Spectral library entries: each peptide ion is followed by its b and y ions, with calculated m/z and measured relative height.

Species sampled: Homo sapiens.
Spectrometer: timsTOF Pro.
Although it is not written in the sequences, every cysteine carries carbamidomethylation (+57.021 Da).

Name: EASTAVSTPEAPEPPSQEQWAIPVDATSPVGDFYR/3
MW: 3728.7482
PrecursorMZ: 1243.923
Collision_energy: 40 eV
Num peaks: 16
485.251 53 y3
559.272 40 b6
600.278 14 y4
646.304 5 b7
712.346 100 y13++
747.352 24 b8
768.888 47 y14++
853.420 10 y7
940.452 26 y8
973.447 14 b10
1044.484 10 b11
1090.026 27 y19++
1227.564 4 y11
1230.595 23 y22++
1270.580 47 b13
1379.161 36 y25++

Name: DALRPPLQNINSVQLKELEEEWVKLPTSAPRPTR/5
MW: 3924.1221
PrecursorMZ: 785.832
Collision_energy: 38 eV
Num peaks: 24
446.256 100 b8++
456.257 23 b4
491.775 96 y9++
503.277 64 b9++
548.317 52 y10++
553.309 50 b5
559.819 51 b10++
612.365 85 y11++
616.841 86 b11++
660.357 59 b12++
661.899 52 y12++
754.938 66 y13++
763.446 26 b7
784.442 45 y7
830.462 81 b15++
883.981 77 y15++
885.490 45 y8
891.505 65 b8
1005.548 22 b9
1069.566 27 y18++
1080.095 61 b19++
1118.632 15 b10
1302.177 37 b22++
1303.719 38 y22++

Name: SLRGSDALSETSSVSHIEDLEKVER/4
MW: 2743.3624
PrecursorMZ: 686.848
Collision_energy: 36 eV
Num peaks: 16
387.229 78 y6++
559.278 68 b11++
616.305 45 b6
677.852 72 y11++
687.342 100 b7
773.452 33 y6
800.426 52 b8
814.418 54 y14++
864.942 93 y15++
888.479 14 y7
929.463 34 y16++
972.979 72 y17++
1016.501 54 b10
1017.521 18 y8
1107.530 22 b21++
1130.605 55 y9

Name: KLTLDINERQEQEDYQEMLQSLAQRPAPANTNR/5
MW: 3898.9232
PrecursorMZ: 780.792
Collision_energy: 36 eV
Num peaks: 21
562.800 70 y10++
571.345 58 b5
598.318 47 y11++
654.860 93 y12++
670.862 39 b11++
698.376 100 y13++
734.891 35 b12++
762.406 53 y14++
799.413 41 b13++
818.948 64 y15++
856.926 31 b14++
884.468 71 y16++
938.458 84 b15++
948.989 45 y17++
1002.487 33 b16++
1067.008 60 b17++
1094.550 45 y19++
1132.529 42 b18++
1211.674 6 b10
1296.616 53 b21++
1452.706 6 b24++

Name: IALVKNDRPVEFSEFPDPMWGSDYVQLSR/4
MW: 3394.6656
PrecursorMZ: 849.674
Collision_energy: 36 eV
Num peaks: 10
605.796 100 y10++
765.425 67 y6
799.930 93 b14++
825.883 79 y14++
880.452 69 y7
979.505 59 b17++
1024.506 24 y9
1093.551 90 b19++
1210.585 60 y10
1341.626 74 y11

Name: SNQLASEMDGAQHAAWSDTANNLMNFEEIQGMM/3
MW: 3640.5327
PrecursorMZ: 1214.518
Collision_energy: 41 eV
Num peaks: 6
443.225 46 b4
466.179 100 y4
708.305 47 y6
730.337 51 b7
1269.546 33 y22++
1532.146 51 b28++

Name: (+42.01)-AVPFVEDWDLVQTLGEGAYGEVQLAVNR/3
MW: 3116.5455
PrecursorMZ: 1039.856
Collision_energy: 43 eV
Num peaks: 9
388.230 68 y3
459.267 49 y4
574.807 42 y10++
700.410 47 y6
799.478 41 y7
985.543 100 y9
1101.489 7 b9
1313.641 16 b11
1405.707 62 y13

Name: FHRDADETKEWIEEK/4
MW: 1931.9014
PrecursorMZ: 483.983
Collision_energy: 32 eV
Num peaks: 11
276.155 58 y2
405.198 50 y3
436.188 100 b7++
518.282 35 y4
556.263 63 b4
615.281 74 b10++
627.300 61 b5
704.361 39 y5
742.327 49 b6
871.369 47 b7
972.417 49 b8

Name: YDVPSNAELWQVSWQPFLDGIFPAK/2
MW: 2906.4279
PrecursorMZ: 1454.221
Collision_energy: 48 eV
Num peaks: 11
315.203 100 y3
632.377 69 y6
747.331 68 b7
747.404 42 y7
876.373 73 b8
989.457 42 b9
1104.609 59 y10
1175.537 46 b10
1402.664 82 b12
1418.747 22 y12
1505.779 27 y13

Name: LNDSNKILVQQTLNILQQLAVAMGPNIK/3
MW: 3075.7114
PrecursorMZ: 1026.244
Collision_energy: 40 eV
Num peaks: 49
228.134 27 b2
260.197 26 y2
343.161 36 b3
471.293 51 y4
528.314 63 y5
544.236 30 b5
563.317 50 b10++
571.324 41 y11++
627.346 13 b11++
635.353 42 y12++
659.354 71 y6
672.331 48 b6
677.870 73 b12++
691.895 70 y13++
730.392 65 y7
734.412 72 b13++
748.437 10 y14++
785.415 71 b7
791.433 86 b14++
805.458 77 y15++
829.460 100 y8
847.975 56 b15++
898.499 15 b8
900.497 36 y9
904.517 25 b16++
912.524 49 y17++
968.547 42 b17++
976.554 48 y18++
997.568 52 b9
1013.581 11 y10
1032.576 57 b18++
1040.583 41 y19++
1089.118 60 b19++
1090.117 54 y20++
1124.637 44 b20++
1125.626 52 b10
1141.640 24 y11
1174.171 35 b21++
1209.689 10 b22++
1253.685 22 b11
1269.698 25 y12
1275.210 40 b23++
1303.720 40 b24++
1354.733 16 b12
1382.782 36 y13
1409.268 61 b26++
1465.810 25 b27++
1467.817 13 b13
1609.909 26 y15

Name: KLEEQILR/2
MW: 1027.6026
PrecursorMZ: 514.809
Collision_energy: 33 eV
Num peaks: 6
288.203 39 y2
401.287 30 y3
529.346 46 y4
658.388 42 y5
787.431 100 y6
900.515 40 y7

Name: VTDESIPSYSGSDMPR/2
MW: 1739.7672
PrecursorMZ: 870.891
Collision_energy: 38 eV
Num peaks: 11
403.212 90 y3
445.193 61 b4
518.239 48 y4
532.225 66 b5
645.309 72 b6
662.293 44 y6
749.325 30 y7
912.388 9 y8
999.420 54 y9
1096.473 100 y10
1296.589 54 y12

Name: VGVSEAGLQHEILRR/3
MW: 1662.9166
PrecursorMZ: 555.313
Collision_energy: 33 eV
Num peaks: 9
532.820 56 y8++
561.331 83 y9++
596.849 100 y10++
661.370 67 y11++
704.886 62 y12++
754.421 49 y13++
782.931 75 y14++
823.490 7 y6
951.548 29 y7

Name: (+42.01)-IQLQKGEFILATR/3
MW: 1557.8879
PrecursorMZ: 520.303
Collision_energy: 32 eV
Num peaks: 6
347.204 98 y3
420.235 96 b7++
460.288 74 y4
493.769 100 b8++
573.372 81 y5
720.440 73 y6